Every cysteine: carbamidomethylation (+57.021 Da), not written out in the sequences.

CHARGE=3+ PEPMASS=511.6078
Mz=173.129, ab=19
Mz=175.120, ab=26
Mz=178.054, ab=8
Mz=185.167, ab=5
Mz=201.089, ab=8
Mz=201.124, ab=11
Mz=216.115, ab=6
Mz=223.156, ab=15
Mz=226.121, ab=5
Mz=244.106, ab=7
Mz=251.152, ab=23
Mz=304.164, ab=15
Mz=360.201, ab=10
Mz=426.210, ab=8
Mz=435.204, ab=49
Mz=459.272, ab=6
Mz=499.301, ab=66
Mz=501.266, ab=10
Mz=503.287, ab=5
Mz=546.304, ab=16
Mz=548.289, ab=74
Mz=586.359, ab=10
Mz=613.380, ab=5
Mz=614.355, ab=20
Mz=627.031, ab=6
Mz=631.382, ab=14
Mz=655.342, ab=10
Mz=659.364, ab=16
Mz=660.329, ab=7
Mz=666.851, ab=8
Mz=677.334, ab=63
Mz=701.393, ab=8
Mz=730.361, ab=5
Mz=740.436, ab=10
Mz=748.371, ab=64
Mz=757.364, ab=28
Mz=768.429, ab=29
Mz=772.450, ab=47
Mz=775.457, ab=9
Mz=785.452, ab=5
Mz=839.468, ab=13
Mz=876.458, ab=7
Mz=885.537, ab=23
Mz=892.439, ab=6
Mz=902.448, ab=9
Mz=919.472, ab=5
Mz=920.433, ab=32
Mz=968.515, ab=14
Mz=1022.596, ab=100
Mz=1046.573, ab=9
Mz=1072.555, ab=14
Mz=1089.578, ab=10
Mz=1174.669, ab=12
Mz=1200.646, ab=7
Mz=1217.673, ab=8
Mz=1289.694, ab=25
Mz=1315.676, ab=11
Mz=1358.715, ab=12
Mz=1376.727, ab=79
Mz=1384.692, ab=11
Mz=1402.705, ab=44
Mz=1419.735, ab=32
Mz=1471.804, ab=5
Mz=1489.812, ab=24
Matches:
- LSDKGLK(carb)AELMER	0.90
Mods: carbamylation on K7 | Mass error: -0.8 ppm | Cleavages seen: 12 of 12 | Measured neutral mass: 1531.802 Da
Identified fragments: 548.289: y4 | 748.371: y6 | 677.334: y5 | 435.204: y3 | 1402.705: y12-NH3 | 1419.735: y12 | 768.429: b7-NH3 | 175.120: y1 | 614.355: b6 | 173.129: a2 | 304.164: y2 | 1072.555: y9-NH3 | 968.515: b9-NH3 | 839.468: b8-NH3 | 1358.715: b12 | 201.124: b2 | 1315.676: y11-NH3 | 1089.578: y9 | 586.359: a6 | 501.266: b5 | 902.448: y7-NH3 | 666.851: y11++ | 1217.673: y10 | 201.089: int AE | 1200.646: y10-NH3 | 919.472: y7 | 730.361: y6-H2O | 785.452: b7

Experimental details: Biological source: Homo sapiens. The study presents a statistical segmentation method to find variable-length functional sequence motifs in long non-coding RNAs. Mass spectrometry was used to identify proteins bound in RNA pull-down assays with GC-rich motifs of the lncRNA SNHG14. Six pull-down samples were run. The digestion used trypsin. Instrument: Orbitrap Exploris 480. The peak lists were processed by MaxQuant, which moves fragments of known charge to their 1+ m/z.